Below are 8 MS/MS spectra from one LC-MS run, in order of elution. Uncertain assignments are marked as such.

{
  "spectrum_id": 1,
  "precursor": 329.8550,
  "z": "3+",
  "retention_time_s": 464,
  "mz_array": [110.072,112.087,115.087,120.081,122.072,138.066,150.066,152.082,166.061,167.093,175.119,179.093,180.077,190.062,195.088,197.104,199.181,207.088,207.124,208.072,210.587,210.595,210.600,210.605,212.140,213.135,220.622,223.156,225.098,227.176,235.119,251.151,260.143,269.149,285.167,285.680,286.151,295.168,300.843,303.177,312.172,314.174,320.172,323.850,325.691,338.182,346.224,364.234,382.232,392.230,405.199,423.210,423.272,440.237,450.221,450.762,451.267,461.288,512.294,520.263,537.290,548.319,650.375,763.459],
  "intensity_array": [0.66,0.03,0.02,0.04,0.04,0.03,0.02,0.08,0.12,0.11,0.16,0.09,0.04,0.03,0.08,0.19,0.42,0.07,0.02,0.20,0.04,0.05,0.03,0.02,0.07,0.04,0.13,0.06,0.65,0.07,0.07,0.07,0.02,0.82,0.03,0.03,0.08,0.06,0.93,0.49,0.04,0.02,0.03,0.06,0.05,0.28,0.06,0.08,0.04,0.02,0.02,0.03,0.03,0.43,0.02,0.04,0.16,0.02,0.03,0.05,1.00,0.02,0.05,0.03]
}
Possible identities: {"SHLIPHQR": "almost certain, 99%"}
Peak annotations: imm. H at 110.072; imm. R-NH3 at 112.087; y1 at 175.119; a2 at 197.104; LI-CO internal at 199.181; b2-H2O at 207.088; PH-CO internal at 207.124; y3²⁺ at 220.622; HL-CO internal at 223.156; b2 at 225.098; LI internal at 227.176; PH internal at 235.119; HL internal at 251.151; y4²⁺ at 269.149; y2-H2O at 285.167; y2-NH3 at 286.151; y7³⁺ at 300.843; y2 at 303.177; b3-H2O at 320.172; p-H2O³⁺ at 323.850; y5²⁺ at 325.691; b3 at 338.182; HLI internal at 364.234; y6²⁺ at 382.232; y3-NH3 at 423.210; a4 at 423.272; y3 at 440.237; y7²⁺ at 450.762; b4 at 451.267; HLIP internal at 461.288; y4-NH3 at 520.263; y4 at 537.290; b5 at 548.319; y5 at 650.375; y6 at 763.459

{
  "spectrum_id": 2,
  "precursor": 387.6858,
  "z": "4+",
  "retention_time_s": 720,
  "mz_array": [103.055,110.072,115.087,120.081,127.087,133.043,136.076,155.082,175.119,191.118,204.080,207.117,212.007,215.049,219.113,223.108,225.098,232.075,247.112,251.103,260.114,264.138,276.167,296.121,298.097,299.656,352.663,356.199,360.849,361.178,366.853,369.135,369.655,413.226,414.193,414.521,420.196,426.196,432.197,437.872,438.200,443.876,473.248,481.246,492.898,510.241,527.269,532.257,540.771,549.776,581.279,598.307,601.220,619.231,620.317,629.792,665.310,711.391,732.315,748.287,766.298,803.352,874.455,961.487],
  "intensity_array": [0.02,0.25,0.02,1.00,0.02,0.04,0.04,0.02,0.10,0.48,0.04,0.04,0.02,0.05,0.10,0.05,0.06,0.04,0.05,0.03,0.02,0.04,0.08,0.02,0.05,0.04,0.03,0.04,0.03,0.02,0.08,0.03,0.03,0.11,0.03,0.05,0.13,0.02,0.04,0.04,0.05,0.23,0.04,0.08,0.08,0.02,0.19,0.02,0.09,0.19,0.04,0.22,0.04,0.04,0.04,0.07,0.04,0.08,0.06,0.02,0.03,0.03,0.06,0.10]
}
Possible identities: {"AFAC(cam)HSYLANHTR": "almost certain, 99%"}
Peak annotations: imm. H at 110.072; imm. F at 120.081; imm. C(cam) at 133.043; imm. Y at 136.076; y1 at 175.119; a2 at 191.118; AC(cam)-CO internal at 204.080; y3²⁺ at 207.117; b2 at 219.113; SY-CO internal at 223.108; HS internal at 225.098; AC(cam) internal at 232.075; SY internal at 251.103; y4²⁺ at 264.138; y2 at 276.167; C(cam)H internal at 298.097; y5²⁺ at 299.656; y6²⁺ at 356.199; y9³⁺ at 366.853; AC(cam)H internal at 369.135; y3 at 413.226; y10³⁺ at 420.196; y11³⁺ at 443.876; y8²⁺ at 481.246; y12³⁺ at 492.898; y4-NH3 at 510.241; y4 at 527.269; y9-H2O²⁺ at 540.771; y9²⁺ at 549.776; y5-NH3 at 581.279; y5 at 598.307; y10²⁺ at 629.792; y11²⁺ at 665.310; y6 at 711.391; y7 at 874.455; y8 at 961.487

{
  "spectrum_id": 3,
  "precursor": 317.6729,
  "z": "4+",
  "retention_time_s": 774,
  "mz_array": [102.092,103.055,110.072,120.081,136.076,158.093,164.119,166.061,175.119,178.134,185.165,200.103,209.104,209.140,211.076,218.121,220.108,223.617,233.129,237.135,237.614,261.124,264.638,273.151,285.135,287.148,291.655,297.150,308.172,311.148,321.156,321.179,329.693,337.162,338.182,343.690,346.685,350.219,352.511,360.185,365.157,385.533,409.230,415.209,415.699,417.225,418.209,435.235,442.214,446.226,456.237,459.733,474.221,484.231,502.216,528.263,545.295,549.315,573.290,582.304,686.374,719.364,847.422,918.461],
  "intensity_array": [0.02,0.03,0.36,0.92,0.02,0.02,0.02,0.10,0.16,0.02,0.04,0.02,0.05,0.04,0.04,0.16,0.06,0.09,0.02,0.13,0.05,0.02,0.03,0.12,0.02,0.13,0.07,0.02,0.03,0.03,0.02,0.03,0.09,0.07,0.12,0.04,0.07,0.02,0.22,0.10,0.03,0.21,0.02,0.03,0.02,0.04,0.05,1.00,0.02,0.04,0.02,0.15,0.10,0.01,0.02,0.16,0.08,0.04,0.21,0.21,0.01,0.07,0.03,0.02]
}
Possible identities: {"LVHAQHFPYR": "almost certain, 99%"}
Peak annotations: imm. H at 110.072; imm. F at 120.081; imm. Y at 136.076; y1-NH3 at 158.093; y1 at 175.119; a2 at 185.165; AQ internal at 200.103; HA internal at 209.104; VH-CO internal at 209.140; y3²⁺ at 218.121; PY-CO internal at 233.129; VH internal at 237.135; PY internal at 261.124; HF internal at 285.135; y4²⁺ at 291.655; VHA internal at 308.172; y2-NH3 at 321.156; HAQ internal at 337.162; y2 at 338.182; b6²⁺ at 343.690; b3 at 350.219; y8³⁺ at 352.511; y5²⁺ at 360.185; y9³⁺ at 385.533; y6-NH3²⁺ at 415.699; b7²⁺ at 417.225; y3-NH3 at 418.209; y3 at 435.235; y7²⁺ at 459.733; HAQH internal at 474.221; AQHF internal at 484.231; y8²⁺ at 528.263; b5 at 549.315; y4 at 582.304; b6 at 686.374; y5 at 719.364; y6 at 847.422; y7 at 918.461

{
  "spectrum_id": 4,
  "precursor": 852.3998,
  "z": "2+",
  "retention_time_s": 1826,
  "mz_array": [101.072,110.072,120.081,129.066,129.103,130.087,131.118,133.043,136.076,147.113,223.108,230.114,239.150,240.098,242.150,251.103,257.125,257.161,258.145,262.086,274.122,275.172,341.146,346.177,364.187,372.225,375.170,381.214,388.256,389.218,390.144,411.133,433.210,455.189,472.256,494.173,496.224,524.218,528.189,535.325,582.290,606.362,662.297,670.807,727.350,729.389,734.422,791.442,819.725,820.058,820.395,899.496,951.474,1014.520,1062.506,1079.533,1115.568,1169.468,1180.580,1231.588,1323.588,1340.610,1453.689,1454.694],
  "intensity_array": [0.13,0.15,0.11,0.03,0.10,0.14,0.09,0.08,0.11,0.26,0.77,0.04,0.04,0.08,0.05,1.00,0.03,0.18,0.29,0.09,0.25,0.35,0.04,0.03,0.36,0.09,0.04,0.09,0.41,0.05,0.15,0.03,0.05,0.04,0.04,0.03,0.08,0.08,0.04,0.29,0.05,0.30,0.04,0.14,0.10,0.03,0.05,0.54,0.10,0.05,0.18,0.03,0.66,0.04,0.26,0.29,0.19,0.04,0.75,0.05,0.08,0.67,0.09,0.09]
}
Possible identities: {"SYIC(cam)TQC(cam)GQAFIQK": "almost certain, 99%"}
Peak annotations: imm. Q at 101.072; imm. F at 120.081; y1-H2O at 129.103; y1-NH3 at 130.087; imm. C(cam) at 133.043; imm. Y at 136.076; y1 at 147.113; a2 at 223.108; TQ internal at 230.114; IQ internal at 242.150; b2 at 251.103; GQA internal at 257.125; y2-H2O at 257.161; y2-NH3 at 258.145; C(cam)T internal at 262.086; IC(cam) internal at 274.122; y2 at 275.172; b3-H2O at 346.177; b3 at 364.187; IC(cam)T internal at 375.170; y3 at 388.256; FIQ internal at 389.218; C(cam)TQ internal at 390.144; a4 at 496.224; b4 at 524.218; y4 at 535.325; y5 at 606.362; y11-NH3²⁺ at 662.297; y11²⁺ at 670.807; y12²⁺ at 727.350; y6 at 734.422; y7 at 791.442; y8 at 951.474; y9-NH3 at 1062.506; y9 at 1079.533; b10 at 1169.468; y10 at 1180.580; y11-NH3 at 1323.588; y11 at 1340.610; y12 at 1453.689; y12 M+1 at 1454.694

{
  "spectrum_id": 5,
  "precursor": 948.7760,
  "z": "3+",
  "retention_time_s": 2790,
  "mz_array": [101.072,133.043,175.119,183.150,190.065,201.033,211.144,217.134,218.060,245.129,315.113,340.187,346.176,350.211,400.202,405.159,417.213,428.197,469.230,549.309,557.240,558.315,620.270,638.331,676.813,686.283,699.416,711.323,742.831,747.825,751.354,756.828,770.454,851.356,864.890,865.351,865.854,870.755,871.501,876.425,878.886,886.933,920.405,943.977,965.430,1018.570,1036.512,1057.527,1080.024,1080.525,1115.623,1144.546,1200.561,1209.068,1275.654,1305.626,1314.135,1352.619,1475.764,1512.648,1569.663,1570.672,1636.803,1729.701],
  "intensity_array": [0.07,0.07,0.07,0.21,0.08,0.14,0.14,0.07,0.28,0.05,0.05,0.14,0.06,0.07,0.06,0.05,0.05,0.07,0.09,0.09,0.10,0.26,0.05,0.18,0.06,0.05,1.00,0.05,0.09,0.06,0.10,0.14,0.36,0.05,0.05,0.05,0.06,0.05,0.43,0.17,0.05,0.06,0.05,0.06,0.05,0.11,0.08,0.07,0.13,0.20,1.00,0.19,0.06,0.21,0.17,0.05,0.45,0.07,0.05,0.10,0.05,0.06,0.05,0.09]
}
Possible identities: {"GC(cam)PLEESGELHC(cam)SLC(cam)PFTAPAATALR": "almost certain, 99%"}
Peak annotations: imm. C(cam) at 133.043; y1 at 175.119; PL-CO internal at 183.150; a2 at 190.065; PL internal at 211.144; PF-CO internal at 217.134; b2 at 218.060; PF internal at 245.129; b3 at 315.113; PLE internal at 340.187; PFT internal at 346.176; y7²⁺ at 350.211; a4 at 400.202; C(cam)PF internal at 405.159; PFTA internal at 417.213; b4 at 428.197; PLEE internal at 469.230; y11-H2O²⁺ at 549.309; b5 at 557.240; y11²⁺ at 558.315; y12²⁺ at 638.331; b6 at 686.283; y7 at 699.416; y8 at 770.454; b15²⁺ at 865.351; b15²⁺ M+1 at 865.854; y9 at 871.501; y24³⁺ at 876.425; y16²⁺ at 886.933; y10 at 1018.570; y19²⁺ at 1036.512; y20²⁺ at 1080.024; y20²⁺ M+1 at 1080.525; y11 at 1115.623; y21²⁺ at 1144.546; y22-NH3²⁺ at 1200.561; y22²⁺ at 1209.068; y12 at 1275.654; y24-NH3²⁺ at 1305.626; y24²⁺ at 1314.135; y14 at 1475.764; b14 at 1569.663; b14 M+1 at 1570.672; b15 at 1729.701

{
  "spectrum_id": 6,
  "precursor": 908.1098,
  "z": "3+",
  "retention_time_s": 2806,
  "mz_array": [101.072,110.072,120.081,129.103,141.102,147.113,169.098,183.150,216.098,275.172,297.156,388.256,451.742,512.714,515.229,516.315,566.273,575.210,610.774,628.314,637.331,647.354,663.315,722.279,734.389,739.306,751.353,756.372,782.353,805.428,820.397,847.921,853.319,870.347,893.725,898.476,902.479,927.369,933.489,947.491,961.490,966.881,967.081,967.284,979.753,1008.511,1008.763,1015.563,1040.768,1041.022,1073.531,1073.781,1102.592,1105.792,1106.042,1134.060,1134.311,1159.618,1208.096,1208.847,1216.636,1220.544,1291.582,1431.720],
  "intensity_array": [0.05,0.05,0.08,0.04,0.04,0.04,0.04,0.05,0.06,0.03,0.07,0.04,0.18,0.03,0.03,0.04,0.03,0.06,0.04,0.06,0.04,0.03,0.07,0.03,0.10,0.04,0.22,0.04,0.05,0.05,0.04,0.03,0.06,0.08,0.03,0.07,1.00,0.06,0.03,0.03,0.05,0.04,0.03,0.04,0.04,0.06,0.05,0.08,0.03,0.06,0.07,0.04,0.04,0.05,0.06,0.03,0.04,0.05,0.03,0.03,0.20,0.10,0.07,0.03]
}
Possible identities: {"FN(deam)NSQFMGPPVASQGGSLPASMQLQK": "about even, 50%", "FNN(deam)SQFMGPPVASQGGSLPASMQLQK": "about even, 40%", "FNNSQ(deam)FMGPPVASQGGSLPASMQLQK": "less likely, 10%"}
These differ only in where the modification sits.
Peak annotations (first sequence): imm. Q at 101.072; imm. F at 120.081; y1-H2O at 129.103; PA-CO internal at 141.102; y1 at 147.113; PA internal at 169.098; SQ internal at 216.098; y2 at 275.172; y3 at 388.256; y8²⁺ at 451.742; PASMQ internal at 515.229; y4 at 516.315; b5-NH3 at 575.210; PASMQL internal at 628.314; y5 at 647.354; b6-NH3 at 722.279; y6 at 734.389; b6 at 739.306; y7 at 805.428; b7-NH3 at 853.319; b7 at 870.347; y18²⁺ at 898.476; y8 at 902.479; b8 at 927.369; y9 at 1015.563; y10 at 1102.592; y11 at 1159.618; y12 at 1216.636; b11 at 1220.544; b12 at 1291.582; y14 at 1431.720

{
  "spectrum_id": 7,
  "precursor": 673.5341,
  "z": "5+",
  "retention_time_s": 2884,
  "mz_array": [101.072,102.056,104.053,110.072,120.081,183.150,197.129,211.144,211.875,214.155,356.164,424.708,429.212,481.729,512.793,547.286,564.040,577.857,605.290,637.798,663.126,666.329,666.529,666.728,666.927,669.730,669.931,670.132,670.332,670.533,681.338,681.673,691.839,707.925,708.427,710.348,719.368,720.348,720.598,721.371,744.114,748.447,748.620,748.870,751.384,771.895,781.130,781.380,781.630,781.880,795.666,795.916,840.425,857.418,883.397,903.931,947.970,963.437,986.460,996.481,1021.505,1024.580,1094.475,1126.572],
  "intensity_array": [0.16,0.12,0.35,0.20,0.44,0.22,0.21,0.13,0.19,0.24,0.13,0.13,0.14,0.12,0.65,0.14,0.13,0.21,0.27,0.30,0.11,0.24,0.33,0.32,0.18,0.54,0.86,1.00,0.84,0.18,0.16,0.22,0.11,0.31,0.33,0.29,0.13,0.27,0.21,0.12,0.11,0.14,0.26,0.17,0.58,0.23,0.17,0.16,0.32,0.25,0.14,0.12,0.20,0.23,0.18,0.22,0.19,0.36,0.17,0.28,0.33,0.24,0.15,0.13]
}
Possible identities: {"QLMINHENMPIFSQHTLLTQEFYDREK as its M+1 isotope": "highly likely, 85%"}
Peak annotations: a1 at 101.072; imm. E at 102.056; imm. M at 104.053; imm. H at 110.072; imm. F at 120.081; PI-CO internal at 183.150; PI internal at 211.144; a2 at 214.155; b3-NH3 at 356.164; b7-H2O²⁺ at 424.708; y6²⁺ at 429.212; b8-H2O²⁺ at 481.729; y4 at 547.286; p-H2O⁵⁺ at 669.730; p-NH3⁵⁺ at 669.931; p-NH3⁵⁺ M+1 at 670.132; p-NH3⁵⁺ M+2 at 670.332; p-NH3⁵⁺ M+3 at 670.533; y16³⁺ at 681.338; y16³⁺ M+1 at 681.673; y5 at 710.348; b6-H2O at 719.368; b6-NH3 at 720.348; y11²⁺ at 721.371; y18³⁺ at 751.384; y12²⁺ at 771.895; y13²⁺ at 840.425; y6 at 857.418; y15²⁺ at 947.970; b8-NH3 at 963.437; y7 at 986.460; y16²⁺ at 1021.505; b9-NH3 at 1094.475; y18²⁺ at 1126.572

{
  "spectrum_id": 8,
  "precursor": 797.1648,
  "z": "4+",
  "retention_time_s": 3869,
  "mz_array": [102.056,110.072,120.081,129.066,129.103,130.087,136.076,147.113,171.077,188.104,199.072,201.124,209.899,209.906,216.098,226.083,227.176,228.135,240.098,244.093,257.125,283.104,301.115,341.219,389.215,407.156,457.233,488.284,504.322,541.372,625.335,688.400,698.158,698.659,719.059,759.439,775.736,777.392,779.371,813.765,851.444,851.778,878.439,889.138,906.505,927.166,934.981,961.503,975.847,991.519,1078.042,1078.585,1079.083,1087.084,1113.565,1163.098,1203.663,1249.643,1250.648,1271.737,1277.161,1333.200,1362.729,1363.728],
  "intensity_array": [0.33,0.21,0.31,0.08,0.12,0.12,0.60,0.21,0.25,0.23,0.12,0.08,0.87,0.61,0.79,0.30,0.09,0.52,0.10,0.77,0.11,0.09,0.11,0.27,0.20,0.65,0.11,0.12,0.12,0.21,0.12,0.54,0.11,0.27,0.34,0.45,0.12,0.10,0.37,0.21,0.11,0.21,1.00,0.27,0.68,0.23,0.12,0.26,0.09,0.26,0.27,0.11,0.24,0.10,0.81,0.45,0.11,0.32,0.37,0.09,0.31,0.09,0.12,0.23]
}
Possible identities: {"NEYLLNLVATNAHLDHYYQEELPALLK as its M+1 isotope": "more likely than not, 70%", "NEYLLN(deam)LVATNAHLDHYYQEELPALLK": "less likely, 20%"}
The 1 Da shift has two readings: isotope or deamidation.
Peak annotations (first sequence): imm. E at 102.056; imm. H at 110.072; y1-H2O at 129.103; y1-NH3 at 130.087; imm. Y at 136.076; y1 at 147.113; a2 at 216.098; b2-H2O at 226.083; b2 at 244.093; LLN internal at 341.219; b3 at 407.156; y5 at 541.372; y20³⁺ at 775.736; y22³⁺ at 851.444; y22³⁺ M+1 at 851.778; y23³⁺ at 889.138; y15²⁺ at 934.981; y16-H2O²⁺ at 961.503; y18²⁺ at 1078.042; y19²⁺ at 1113.565; y20²⁺ at 1163.098; y10 at 1203.663; y23²⁺ at 1333.200

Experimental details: In terms of species, the sample is from Homo sapiens. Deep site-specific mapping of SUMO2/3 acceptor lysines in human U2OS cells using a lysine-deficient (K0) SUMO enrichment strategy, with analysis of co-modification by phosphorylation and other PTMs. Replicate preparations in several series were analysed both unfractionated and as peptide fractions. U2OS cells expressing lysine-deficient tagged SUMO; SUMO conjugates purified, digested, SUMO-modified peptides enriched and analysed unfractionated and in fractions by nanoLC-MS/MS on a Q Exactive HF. Recorded for this sample: strain: U2OS; material: cells; method: Q Exactive HF; fraction: F5. Protein digestion was performed with trypsin. Fragmentation technique: HCD.